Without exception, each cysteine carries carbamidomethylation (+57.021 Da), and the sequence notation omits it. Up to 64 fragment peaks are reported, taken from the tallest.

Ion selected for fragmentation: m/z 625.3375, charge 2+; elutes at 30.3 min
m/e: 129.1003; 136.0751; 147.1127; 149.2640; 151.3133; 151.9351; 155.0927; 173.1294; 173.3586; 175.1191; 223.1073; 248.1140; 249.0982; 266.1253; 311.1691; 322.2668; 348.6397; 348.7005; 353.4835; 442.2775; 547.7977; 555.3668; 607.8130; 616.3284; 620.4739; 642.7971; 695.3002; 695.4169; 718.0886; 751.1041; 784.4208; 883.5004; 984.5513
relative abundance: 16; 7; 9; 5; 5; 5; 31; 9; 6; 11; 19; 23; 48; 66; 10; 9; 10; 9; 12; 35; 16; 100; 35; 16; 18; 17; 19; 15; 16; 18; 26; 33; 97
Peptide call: HQTVNDLPIGR
Confidence: firm, 99%
Modified residues: none; Chemical formula: C53H88N18O17; Precursor error: +2.4 ppm; Intensity explained: 61%; Bonds covered: 6 of 10; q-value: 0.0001; From protein: Thioredoxin peroxidase 2 (tpx2, Q9BKL4)
Assignments: 175.1191: y1 | 248.1140: b2-H2O | 249.0982: b2-NH3 | 266.1253: b2 | 442.2775: y4 | 547.7977: y10-H2O++ | 555.3668: y5 | 616.3284: precursor-H2O++ | 784.4208: y7 | 883.5004: y8 | 984.5513: y9

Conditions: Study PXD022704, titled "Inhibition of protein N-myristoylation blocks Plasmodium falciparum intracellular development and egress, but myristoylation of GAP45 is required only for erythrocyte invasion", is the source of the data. The sample is from Plasmodium falciparum 3D7. Sample conditions: strain: 3D7; material: schizont-stage parasites (saponin-lysed infected erythrocytes); treatment: vehicle (DMSO); time: 11 hours labelling, 34 to 45 hours post-invasion; medium: RPMI 1640 with Albumax II; extract: YnMyr-labelled proteins, neutravidin enriched. Protease used: trypsin. Mass spectrometer: Q Exactive.